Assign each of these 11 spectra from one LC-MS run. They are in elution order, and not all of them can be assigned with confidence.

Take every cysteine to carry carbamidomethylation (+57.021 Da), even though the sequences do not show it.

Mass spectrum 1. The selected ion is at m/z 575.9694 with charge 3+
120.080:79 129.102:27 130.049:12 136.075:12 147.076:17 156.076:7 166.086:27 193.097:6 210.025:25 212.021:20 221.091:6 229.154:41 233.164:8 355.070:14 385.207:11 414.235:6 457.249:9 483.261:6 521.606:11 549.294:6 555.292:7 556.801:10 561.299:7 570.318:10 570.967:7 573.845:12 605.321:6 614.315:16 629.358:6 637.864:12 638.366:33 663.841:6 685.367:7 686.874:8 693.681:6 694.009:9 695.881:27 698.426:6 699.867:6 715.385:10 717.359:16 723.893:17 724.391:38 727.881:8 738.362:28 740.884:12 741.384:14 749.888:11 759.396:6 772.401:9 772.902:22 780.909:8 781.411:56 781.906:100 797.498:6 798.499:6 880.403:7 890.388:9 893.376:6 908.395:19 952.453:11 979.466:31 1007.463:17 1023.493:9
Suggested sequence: DGRKIKVKGYEN(+0.98)GNF (likely, 80%)
Measured neutral mass: 1724.886 Da
What each peak is: 120.080 Imm-F, 136.075 Imm-Y, 156.076 b3-H2O^2, 166.086 y1, 457.249 b4, 629.358 b11-NH3^2, 637.864 b11^2, 686.874 b12-NH3^2, 698.426 b6, 715.385 b13-NH3^2, 723.893 b13^2, 772.401 b14-NH3^2, 780.909 b14^2, 797.498 b7

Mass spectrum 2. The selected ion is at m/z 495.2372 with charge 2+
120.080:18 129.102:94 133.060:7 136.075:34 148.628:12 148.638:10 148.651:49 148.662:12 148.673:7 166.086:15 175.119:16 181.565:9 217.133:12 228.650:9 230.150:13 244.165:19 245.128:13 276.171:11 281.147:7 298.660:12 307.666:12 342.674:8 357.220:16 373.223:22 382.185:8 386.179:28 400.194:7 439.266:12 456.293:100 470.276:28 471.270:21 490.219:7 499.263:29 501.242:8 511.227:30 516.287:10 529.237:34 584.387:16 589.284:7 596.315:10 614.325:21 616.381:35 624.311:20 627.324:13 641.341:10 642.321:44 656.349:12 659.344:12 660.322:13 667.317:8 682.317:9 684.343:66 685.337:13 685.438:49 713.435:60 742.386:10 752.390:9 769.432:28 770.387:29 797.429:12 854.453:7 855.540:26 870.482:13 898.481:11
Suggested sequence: GASHHVAYF as its M+1 isotope (long shot, 30%)
Measured neutral mass: 988.460 Da (M+1 peak)
What each peak is: 120.080 Imm-F, 136.075 Imm-Y, 166.086 y1, 400.194 y3, 490.219 b5, 499.263 y4, 589.284 b6, 642.321 b7-H2O, 660.322 b7

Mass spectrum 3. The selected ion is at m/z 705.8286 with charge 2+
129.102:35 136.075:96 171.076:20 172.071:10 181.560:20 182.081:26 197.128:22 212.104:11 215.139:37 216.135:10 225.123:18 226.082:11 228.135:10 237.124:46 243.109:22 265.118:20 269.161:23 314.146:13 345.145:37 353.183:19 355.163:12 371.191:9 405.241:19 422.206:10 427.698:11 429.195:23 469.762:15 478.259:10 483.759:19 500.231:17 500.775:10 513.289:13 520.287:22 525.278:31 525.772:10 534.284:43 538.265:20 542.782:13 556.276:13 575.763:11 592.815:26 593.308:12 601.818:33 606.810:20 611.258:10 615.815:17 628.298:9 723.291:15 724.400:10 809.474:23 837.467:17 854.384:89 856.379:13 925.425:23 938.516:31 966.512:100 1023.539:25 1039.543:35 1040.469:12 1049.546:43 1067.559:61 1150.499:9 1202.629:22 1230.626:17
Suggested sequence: EIQNAPEQACHL as its M+1 isotope (near certain, 99%)
Share of listed intensity explained: 25% | Backbone bonds with an ion: 7 of 11 | Protein: 14-3-3 protein gamma (YWHAG, P61981) | Measured neutral mass: 1409.643 Da (M+1 peak)
What each peak is: 215.139 a2, 225.123 b2-H2O, 269.161 y2, 314.146 internal QNA, 353.183 b3-H2O, 355.163 internal PEQ, 371.191 b3, 427.698 y7^2, 429.195 y3, 500.231 y4, 538.265 b5-H2O, 556.276 b5, 575.763 y10-NH3^2, 611.258 y5-NH3, 628.298 y5, 723.291 internal PEQACH, 854.384 y7, 925.425 y8, 1150.499 y10-NH3

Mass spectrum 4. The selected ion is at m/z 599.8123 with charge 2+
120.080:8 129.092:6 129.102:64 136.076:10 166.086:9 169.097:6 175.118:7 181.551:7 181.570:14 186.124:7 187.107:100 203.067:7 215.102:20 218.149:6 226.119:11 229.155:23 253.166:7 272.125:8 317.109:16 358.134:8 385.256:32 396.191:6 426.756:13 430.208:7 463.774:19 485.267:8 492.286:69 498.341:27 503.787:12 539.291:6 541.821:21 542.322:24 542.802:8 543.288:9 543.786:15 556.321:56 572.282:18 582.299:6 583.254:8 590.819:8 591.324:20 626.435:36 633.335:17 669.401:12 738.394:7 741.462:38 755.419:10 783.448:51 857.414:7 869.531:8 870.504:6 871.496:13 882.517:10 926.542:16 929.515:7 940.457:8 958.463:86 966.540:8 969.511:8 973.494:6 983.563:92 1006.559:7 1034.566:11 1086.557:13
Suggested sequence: SDNVNLPQGVR (very likely, 90%)
Share of listed intensity explained: 14% | Backbone bonds with an ion: 6 of 10 | Measured neutral mass: 1197.610 Da
What each peak is: 175.118 y1, 203.067 b2, 317.109 b3, 539.291 y5-NH3, 556.321 y5, 669.401 y6, 783.448 y7, 882.517 y8

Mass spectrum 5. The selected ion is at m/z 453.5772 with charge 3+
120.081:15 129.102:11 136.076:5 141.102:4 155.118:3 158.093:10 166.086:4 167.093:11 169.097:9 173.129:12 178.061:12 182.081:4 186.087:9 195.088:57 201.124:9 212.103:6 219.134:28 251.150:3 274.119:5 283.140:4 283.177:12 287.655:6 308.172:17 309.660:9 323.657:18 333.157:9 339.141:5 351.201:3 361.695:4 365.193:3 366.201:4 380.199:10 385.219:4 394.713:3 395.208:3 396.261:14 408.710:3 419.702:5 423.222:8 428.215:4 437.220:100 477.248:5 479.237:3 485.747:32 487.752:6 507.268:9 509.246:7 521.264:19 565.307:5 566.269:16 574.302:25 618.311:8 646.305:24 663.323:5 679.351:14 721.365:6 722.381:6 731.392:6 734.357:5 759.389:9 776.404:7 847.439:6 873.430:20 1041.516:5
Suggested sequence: GHISGGHINPAVTV (near certain, 99%)
Share of listed intensity explained: 59% | Backbone bonds with an ion: 10 of 13 | Protein: Aquaporin-4 (AQP4, P55087) | Measured neutral mass: 1357.710 Da
What each peak is: 141.102 internal PA-CO, 167.093 a2, 169.097 internal PA, 195.088 b2, 201.124 y2-H2O, 212.103 internal NP, 219.134 y2, 251.150 internal HI, 283.140 internal NPA, 308.172 b3, 323.657 b7^2, 339.141 internal SGGH, 365.193 internal HIN, 380.199 b8^2, 395.208 b4, 428.215 b9-H2O^2, 437.220 b9^2, 485.747 b10^2, 509.246 b6, 521.264 b11^2, 618.311 a7, 646.305 b7, 731.392 a8, 759.389 b8, 873.430 b9, 1041.516 b11

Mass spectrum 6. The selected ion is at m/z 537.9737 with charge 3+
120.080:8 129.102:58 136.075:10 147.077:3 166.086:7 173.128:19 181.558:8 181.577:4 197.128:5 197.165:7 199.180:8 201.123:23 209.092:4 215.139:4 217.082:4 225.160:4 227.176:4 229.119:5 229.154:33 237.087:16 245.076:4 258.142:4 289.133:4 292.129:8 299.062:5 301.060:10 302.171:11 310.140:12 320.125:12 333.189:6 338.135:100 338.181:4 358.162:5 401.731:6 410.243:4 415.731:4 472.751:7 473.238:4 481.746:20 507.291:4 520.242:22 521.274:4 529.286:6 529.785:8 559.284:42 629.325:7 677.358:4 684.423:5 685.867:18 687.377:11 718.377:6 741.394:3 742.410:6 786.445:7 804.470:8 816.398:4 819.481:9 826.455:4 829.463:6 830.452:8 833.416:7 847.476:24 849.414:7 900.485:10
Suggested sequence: KIIDELNVKPEGTR (near certain, 99%)
Share of listed intensity explained: 17% | Backbone bonds with an ion: 9 of 13 | Protein: Collagen alpha-3(VI) chain (COL6A3, P12111) | Measured neutral mass: 1610.899 Da
What each peak is: 225.160 b2-NH3, 333.189 y3, 507.291 y9^2, 559.284 y5, 629.325 y11^2, 677.358 y12-NH3^2, 685.867 y12^2, 687.377 y6, 742.410 y13^2, 786.445 y7, 826.455 b7, 900.485 y8

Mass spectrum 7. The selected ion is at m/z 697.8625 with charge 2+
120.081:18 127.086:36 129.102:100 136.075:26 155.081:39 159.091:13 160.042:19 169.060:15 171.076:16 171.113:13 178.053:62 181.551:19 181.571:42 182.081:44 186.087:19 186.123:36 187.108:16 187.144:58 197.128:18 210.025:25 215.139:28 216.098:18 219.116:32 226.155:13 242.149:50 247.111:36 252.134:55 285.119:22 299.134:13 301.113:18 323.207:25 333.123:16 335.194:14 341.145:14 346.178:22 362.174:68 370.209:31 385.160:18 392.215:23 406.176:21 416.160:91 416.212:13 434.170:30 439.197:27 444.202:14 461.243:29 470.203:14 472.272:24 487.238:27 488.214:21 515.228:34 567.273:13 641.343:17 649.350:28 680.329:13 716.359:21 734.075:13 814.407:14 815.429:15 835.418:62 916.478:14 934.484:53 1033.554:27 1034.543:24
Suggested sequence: TLM(+15.99)VVGESGLGKST (near certain, 99%)
Share of listed intensity explained: 25% | Backbone bonds with an ion: 7 of 13 | Measured neutral mass: 1393.710 Da
What each peak is: 187.144 a2, 197.128 b2-H2O, 215.139 b2, 335.194 y3, 346.178 internal M(+15.99)VV, 362.174 b3, 392.215 y4, 461.243 b4, 649.350 y7, 835.418 y9, 916.478 y10-H2O, 934.484 y10, 1033.554 y11

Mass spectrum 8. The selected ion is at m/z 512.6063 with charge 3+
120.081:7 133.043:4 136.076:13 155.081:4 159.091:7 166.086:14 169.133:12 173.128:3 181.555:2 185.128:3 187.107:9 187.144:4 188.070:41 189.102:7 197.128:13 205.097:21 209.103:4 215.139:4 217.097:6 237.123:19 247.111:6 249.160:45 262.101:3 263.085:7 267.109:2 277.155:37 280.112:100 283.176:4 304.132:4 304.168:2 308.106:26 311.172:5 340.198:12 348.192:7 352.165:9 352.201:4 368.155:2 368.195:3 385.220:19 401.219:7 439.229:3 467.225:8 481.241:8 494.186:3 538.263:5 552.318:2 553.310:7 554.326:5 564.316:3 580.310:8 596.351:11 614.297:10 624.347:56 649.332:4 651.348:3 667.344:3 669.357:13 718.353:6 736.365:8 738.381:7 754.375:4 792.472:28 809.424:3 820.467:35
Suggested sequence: ITHEVSSLDTLHAL (very likely, 90%)
Share of listed intensity explained: 13% | Backbone bonds with an ion: 9 of 13 | Protein: SRC kinase signaling inhibitor 1 (SRCIN1, Q9C0H9) | Measured neutral mass: 1534.797 Da
What each peak is: 185.128 y2-H2O, 187.144 a2, 197.128 b2-H2O, 215.139 b2, 340.198 y3, 352.201 b3, 481.241 b4, 552.318 a5, 554.326 y5, 580.310 b5, 649.332 b6-H2O, 651.348 y6-H2O, 667.344 b6, 669.357 y6, 736.365 b7-H2O, 754.375 b7

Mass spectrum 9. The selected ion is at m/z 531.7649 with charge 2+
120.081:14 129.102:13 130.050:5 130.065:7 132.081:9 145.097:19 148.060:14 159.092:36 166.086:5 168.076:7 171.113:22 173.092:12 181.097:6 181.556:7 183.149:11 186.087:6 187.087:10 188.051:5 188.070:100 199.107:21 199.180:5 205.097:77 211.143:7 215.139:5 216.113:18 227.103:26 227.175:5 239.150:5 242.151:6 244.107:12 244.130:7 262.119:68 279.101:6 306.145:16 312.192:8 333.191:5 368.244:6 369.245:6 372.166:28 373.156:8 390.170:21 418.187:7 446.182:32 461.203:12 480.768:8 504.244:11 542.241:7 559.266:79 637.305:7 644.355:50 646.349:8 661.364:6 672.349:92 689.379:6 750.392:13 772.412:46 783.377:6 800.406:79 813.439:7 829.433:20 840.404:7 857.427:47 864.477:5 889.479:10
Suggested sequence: RCELIQGW as its M+1 isotope (near certain, 99%)
Share of listed intensity explained: 58% | Backbone bonds with an ion: 5 of 7 | Protein: Protein-tyrosine kinase 2-beta (PTK2B, Q14289) | Measured neutral mass: 1061.515 Da (M+1 peak)
What each peak is: 159.092 Imm-W, 186.087 internal QG, 187.087 y1-H2O, 199.180 internal LI-CO, 205.097 y1, 227.175 internal LI, 242.151 internal IQ, 244.107 y2-H2O, 262.119 y2, 372.166 y3-H2O, 418.187 a3, 446.182 b3, 542.241 b4-NH3, 559.266 b4, 644.355 a5, 672.349 b5, 772.412 a6, 783.377 b6-NH3, 800.406 b6, 829.433 a7, 840.404 b7-NH3, 857.427 b7

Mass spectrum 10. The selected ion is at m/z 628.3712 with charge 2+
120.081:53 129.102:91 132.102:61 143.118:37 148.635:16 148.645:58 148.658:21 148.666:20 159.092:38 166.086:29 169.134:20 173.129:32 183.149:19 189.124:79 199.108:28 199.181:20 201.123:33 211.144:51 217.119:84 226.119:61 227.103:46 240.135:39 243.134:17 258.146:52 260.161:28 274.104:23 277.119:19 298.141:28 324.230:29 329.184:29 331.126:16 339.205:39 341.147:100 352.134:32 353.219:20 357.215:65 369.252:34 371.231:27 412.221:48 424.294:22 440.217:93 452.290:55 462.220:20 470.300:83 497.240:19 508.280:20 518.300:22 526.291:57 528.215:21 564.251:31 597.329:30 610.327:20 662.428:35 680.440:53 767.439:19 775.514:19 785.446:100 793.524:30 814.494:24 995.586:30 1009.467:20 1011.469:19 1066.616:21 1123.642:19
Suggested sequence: EKVIPLISDAGL as its M+1 isotope (near certain, 99%)
Share of listed intensity explained: 41% | Backbone bonds with an ion: 8 of 11 | Protein: LETM1 domain-containing protein 1 (LETMD1, Q6P1Q0) | Measured neutral mass: 1254.728 Da (M+1 peak)
What each peak is: 132.102 y1, 189.124 y2, 240.135 b2-H2O, 258.146 b2, 260.161 y3, 274.104 internal SDA, 324.230 internal IPL, 331.126 internal SDAG, 339.205 b3-H2O, 357.215 b3, 452.290 b4-H2O, 462.220 y5, 470.300 b4, 526.291 internal PLISD, 597.329 internal PLISDA, 662.428 b6-H2O, 680.440 b6, 767.439 y8-H2O, 775.514 b7-H2O, 785.446 y8, 793.524 b7, 995.586 b9, 1066.616 b10, 1123.642 b11

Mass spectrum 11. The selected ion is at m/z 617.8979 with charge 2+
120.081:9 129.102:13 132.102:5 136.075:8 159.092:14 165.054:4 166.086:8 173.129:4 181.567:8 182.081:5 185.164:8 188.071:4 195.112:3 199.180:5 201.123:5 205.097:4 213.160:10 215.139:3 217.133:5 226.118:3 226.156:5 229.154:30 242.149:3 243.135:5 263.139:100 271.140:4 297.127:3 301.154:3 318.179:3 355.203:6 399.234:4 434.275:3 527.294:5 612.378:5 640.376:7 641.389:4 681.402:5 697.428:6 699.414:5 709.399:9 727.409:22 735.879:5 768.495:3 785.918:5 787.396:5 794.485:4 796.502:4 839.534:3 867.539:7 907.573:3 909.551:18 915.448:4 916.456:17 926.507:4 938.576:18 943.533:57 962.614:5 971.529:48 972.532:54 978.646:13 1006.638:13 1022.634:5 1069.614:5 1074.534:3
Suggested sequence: LVLPNRITVPL (toss-up, 50%)
Measured neutral mass: 1233.781 Da
What each peak is: 132.102 y1, 185.164 a2, 213.160 b2, 229.154 y2, 794.485 y7-H2O, 907.573 b8, 909.551 y8, 978.646 a9, 1006.638 b9, 1022.634 y9

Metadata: Sample organism: Homo sapiens. Protease used: chymotrypsin. The mass spectrometer used was Orbitrap Eclipse, with HCD as the fragmentation method.